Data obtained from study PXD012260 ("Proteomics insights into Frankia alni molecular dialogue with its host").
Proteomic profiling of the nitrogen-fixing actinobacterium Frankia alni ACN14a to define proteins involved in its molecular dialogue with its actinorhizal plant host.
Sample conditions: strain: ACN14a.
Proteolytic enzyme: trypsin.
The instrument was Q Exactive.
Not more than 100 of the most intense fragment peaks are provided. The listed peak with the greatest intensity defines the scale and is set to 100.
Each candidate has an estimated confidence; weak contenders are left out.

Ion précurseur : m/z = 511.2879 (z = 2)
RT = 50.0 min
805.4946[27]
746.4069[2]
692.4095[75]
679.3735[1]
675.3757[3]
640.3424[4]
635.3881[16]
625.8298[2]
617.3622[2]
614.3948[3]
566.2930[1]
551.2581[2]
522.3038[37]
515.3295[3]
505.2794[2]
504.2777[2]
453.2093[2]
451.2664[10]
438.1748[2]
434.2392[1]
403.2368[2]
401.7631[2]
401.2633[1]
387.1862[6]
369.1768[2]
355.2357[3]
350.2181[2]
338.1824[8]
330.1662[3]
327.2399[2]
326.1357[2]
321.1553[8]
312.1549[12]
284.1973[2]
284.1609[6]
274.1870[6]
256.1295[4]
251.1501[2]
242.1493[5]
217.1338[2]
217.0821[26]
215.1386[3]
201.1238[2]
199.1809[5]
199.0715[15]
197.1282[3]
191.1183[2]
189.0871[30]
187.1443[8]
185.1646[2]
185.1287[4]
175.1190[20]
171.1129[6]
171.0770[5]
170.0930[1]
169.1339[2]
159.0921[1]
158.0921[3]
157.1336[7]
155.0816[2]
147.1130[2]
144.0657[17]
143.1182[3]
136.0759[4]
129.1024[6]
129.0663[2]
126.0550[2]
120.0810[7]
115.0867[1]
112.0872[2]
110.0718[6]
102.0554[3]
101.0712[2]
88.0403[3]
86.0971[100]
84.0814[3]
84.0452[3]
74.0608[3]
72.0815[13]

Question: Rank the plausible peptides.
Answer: DTLGLAIYR
Est. probability: 99%
Alternative assignments: none

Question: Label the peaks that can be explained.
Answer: 175.12 (y1+); 338.18 (y2+); 451.27 (y3+); 522.30 (y4+); 635.39 (y5+); 692.41 (y6+); 805.49 (y7+); 217.08 (b2+); 330.17 (b3+); 387.19 (b4+); 158.09 (y1-NH3+); 321.16 (y2-NH3+); 434.24 (y3-NH3+); 505.28 (y4-NH3+); 199.07 (b2-H2O+); 312.15 (b3-H2O+); 369.18 (b4-H2O+); 88.04 (a1+); 189.09 (a2+); 143.12 (int(LG-CO)); 157.13 (int(LA-CO)); 171.11 (int(LG)); 185.13 (int(LA)); 187.14 (int(TL-CO)); 197.13 (int(TL-H2O)); 215.14 (int(TL)); 242.15 (int(GLA)); 284.20 (int(LGL)); 355.24 (int(LGLA)); 74.06 (immonium T); 86.10 (immonium L/I); 112.09 (immonium R-NH3); 136.08 (immonium Y)

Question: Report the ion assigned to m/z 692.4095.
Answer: Peak m/z 692.4095 -> y6+: the last 6 residues (GLAIYR), charge 1+.

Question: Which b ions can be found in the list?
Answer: b2, b3 and b4.

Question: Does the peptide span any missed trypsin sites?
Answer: None were missed.

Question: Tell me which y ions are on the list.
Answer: y1, y2, y3, y4, y5, y6 and y7.